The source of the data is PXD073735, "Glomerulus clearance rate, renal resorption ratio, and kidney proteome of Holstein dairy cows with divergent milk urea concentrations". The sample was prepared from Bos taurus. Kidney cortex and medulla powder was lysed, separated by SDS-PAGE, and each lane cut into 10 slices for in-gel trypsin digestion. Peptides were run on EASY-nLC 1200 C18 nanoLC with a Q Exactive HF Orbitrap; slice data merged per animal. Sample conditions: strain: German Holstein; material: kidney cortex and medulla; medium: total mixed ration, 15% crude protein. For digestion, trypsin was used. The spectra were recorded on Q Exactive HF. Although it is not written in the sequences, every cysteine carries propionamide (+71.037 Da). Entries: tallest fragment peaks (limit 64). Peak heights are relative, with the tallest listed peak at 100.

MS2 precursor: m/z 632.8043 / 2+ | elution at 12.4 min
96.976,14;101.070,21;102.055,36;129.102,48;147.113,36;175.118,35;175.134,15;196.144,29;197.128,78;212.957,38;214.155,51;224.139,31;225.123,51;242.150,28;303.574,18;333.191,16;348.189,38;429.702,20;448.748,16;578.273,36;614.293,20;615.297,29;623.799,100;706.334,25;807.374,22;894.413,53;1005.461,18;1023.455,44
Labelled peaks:
101.070 a1
102.055 imm. E
129.102 y1-18
147.113 y1
214.155 a2
224.139 b2-18
225.123 b2-17
242.150 b2
348.189 y3
578.273 y5
623.799 prec-18^2
706.334 y6
807.374 y7
894.413 y8
1005.461 y9-18
1023.455 y9
Call: QLESTQTESNK (confidence 99%)
Modified residues: none | Precursor mass error: -0.2 ppm | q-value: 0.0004 | Protein's organism: Bos taurus | Stretches of unproven order: Q1-L2, T7-E8, S9-N10